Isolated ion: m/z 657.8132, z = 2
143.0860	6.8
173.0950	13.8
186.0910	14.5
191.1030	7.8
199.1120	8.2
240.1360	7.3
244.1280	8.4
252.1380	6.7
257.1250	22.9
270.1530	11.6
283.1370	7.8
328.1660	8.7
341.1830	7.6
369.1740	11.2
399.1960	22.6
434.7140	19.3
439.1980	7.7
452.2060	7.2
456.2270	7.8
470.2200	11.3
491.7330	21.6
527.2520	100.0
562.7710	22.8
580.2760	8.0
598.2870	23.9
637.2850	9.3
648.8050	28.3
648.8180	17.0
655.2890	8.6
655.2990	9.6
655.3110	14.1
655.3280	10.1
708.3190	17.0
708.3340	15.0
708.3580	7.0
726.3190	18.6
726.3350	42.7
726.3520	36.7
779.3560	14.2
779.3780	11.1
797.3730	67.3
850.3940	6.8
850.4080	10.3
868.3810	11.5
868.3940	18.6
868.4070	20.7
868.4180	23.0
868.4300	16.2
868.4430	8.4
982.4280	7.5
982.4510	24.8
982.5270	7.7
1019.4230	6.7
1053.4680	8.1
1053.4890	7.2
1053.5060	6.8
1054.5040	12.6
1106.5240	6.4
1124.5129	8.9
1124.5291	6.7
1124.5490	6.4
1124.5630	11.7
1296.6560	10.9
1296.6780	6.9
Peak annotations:
- 186.0910: b2
- 257.1250: b3
- 328.1660: b4
- 399.1960: b5
- 470.2200: b6
- 527.2520: b7
- 598.2870: b8
- 868.4300: b12
- 1054.5040: b14
- 244.1280: y2-NH3
- 580.2760: b8-H2O
- 850.4080: b12-H2O
- 648.8180: parent-H2O++
Proposed sequence: NAAAAAGAAAAGDAKN (probable)
Error: -15.6 ppm; Explained intensity: 28%; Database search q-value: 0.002; Organism: Homo sapiens; Neutral mass: 1313.612 Da

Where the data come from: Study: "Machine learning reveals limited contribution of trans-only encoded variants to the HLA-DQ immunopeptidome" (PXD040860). The sample was sourced from Homo sapiens. The sample: run type: fraction series; strain: IHW09090; material: HLA-homozygous B lymphoblastoid cells; medium: RPMI with 15% fetal bovine serum and sodium pyruvate; extract: HLA-DQ-bound peptides (SPVL3 antibody affinity eluate); fraction: RP-HPLC fraction 15. Protease: none. The spectra were recorded on TripleTOF 5600.